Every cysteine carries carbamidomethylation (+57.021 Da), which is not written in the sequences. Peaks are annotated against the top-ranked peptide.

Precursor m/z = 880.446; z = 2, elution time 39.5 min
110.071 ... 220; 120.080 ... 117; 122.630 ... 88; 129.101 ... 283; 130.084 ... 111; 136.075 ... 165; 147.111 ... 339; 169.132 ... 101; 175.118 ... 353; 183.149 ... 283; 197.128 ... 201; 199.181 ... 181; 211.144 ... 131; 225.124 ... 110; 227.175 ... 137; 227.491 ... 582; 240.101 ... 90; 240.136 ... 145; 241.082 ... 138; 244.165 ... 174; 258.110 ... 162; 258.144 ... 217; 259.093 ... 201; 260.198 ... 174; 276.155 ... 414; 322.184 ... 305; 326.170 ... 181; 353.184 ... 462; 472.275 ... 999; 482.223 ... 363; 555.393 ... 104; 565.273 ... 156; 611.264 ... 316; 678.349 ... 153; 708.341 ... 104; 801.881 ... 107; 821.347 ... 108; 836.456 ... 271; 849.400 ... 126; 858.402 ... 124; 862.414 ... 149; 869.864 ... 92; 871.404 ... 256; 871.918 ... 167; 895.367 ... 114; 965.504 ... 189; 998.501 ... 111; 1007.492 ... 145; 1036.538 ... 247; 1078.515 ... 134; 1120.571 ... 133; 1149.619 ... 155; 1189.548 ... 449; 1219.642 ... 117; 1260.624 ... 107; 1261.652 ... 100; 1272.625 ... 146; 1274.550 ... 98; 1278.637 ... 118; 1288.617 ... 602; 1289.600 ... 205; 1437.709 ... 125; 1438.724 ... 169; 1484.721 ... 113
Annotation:
147.111 → y1 +K
276.155 → y2 +E
472.275 → y4 +PV
836.456 → y7 +HQV
965.504 → y8 +E
1036.538 → y9 +A
1149.619 → y10 +L
225.124 → b2 +(pyro)-QL
353.184 → b3 +Q
482.223 → b4 +E
611.264 → b5 +E
1189.548 → b10
1288.617 → b11 +V
1484.721 → b13 +PV
129.101 → y1-H2O
130.084 → y1-NH3
258.144 → y2-H2O
1261.652 → y11-NH3
197.128 → a2
1260.624 → a11
871.918 → precursor-NH3^2
241.082 → int. EE-H2O
259.093 → int. EE
326.170 → int. PVE
110.071 → H immonium
Call: (pyro)-QLQEELAEHQVPVEK, probability 0.99
Formula: C77H122N20O27 | Calculated mass: 1758.8788 Da | Matched intensity: 53% | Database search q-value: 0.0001 | Neutral mass: 1758.877 Da

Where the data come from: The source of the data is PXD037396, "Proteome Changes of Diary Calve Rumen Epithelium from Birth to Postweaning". In terms of species, the sample is from Bos taurus. Experimental condition: strain: Holstein; material: rumen epithelium. Peptides were produced with trypsin as the protease. Data were collected with HCD fragmentation on Q Exactive HF.